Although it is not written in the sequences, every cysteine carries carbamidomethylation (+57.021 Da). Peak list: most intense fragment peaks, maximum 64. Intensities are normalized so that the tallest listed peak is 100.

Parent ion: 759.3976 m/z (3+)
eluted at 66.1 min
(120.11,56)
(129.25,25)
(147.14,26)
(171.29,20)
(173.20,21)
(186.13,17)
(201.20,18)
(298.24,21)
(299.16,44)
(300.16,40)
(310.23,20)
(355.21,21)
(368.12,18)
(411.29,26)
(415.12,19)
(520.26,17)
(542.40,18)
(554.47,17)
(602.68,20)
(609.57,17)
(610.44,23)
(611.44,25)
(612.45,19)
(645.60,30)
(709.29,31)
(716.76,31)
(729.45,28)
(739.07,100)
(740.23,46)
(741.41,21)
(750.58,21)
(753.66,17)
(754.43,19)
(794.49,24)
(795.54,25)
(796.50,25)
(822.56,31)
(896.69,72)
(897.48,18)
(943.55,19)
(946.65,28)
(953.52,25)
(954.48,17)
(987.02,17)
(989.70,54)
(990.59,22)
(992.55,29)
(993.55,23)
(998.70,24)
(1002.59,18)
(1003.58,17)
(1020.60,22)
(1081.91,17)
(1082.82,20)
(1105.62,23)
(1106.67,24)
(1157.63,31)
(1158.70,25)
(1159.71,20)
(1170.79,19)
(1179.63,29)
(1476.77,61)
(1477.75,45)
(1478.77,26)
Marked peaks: none made
ID: unassigned
Measured neutral mass: 2275.171 Da

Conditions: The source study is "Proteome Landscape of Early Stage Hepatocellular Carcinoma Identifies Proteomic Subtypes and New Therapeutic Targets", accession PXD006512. organism=Homo sapiens. Digestion of the proteins employed trypsin. Mass spectrometer: Orbitrap Fusion. Fragmentation method: HCD. MS2 resolution: low (0.5 m/z tolerance).